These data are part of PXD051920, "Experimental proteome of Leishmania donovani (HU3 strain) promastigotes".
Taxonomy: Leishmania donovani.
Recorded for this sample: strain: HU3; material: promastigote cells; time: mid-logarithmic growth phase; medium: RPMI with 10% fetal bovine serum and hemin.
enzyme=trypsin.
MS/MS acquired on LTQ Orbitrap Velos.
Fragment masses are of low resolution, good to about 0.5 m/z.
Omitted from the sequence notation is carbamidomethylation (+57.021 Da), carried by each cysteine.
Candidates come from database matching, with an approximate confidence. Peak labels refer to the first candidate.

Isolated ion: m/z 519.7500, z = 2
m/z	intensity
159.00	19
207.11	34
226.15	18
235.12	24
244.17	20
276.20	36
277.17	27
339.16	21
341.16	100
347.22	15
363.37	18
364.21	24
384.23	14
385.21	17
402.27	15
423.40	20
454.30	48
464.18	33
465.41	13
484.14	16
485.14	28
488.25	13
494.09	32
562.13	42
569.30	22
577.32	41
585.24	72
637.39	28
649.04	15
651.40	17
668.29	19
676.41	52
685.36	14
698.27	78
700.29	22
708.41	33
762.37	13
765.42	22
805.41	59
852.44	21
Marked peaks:
276.20 y2 +TR
347.22 y3 +A
637.39 y5 +E(me)F
708.41 y6 +A
765.42 y7 +G
852.44 y8 +S
402.27 b5
384.23 b5-H2O
Leading candidate: DASGAE(me)FATR (90%)
Chemical formula: C43H67N13O17 | Monoisotopic mass: 1037.4778 Da | Precursor error: +7.4 ppm | Bond coverage: 6 of 9 | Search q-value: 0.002